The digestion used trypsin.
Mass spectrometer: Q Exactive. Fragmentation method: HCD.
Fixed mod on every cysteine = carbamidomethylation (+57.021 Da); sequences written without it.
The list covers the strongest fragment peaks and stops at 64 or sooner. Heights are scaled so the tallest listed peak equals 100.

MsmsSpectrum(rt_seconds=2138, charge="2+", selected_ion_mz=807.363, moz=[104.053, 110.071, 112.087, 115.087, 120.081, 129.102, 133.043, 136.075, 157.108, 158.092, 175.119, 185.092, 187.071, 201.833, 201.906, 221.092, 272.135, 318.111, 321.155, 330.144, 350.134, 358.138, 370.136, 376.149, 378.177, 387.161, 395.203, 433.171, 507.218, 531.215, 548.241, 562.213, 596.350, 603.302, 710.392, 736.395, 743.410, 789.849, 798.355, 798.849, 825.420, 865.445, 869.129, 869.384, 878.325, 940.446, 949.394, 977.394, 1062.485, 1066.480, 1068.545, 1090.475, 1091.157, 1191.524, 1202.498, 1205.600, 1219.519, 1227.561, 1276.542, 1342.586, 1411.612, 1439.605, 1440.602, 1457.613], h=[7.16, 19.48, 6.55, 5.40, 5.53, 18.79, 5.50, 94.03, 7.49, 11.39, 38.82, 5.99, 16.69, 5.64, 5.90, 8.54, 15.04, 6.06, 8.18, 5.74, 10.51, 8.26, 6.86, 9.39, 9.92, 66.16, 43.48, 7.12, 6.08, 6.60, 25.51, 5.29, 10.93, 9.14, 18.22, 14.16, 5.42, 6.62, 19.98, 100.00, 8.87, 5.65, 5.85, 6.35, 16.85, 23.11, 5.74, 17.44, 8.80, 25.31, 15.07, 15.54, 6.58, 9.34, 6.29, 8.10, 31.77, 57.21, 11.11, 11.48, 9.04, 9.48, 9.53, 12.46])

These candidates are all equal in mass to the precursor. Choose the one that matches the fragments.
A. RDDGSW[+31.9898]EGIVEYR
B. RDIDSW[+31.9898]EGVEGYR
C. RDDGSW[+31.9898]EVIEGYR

C, RDDGSW[+31.9898]EVIEGYR. Matched b and y ion counts: 12 for A, 9 for B and 16 for C.

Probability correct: 90%
Assigned peaks:
798.849 precursor-NH3++
136.075 Y immonium
387.161 b3
1227.561 y10
395.203 y3
175.119 y1
1219.519 b10
1066.480 y8-NH3
798.355 precursor-H2O++
977.394 b8
878.325 b7
187.071 internal EG
1090.475 b9
272.135 b2
736.395 y6
1457.613 y12
1342.586 y11
158.092 y1-NH3
1276.542 b11
350.134 internal EGY
378.177 y3-NH3
1440.602 b12 13C
1439.605 b12
1191.524 a10
1411.612 a12
1062.485 a9
221.092 internal GY
321.155 y2-NH3
157.108 y1-H2O
370.136 b3-NH3
531.215 b5
112.087 R-NH3 immonium
1202.498 b10-NH3
507.218 y4-NH3
949.394 a8
865.445 y7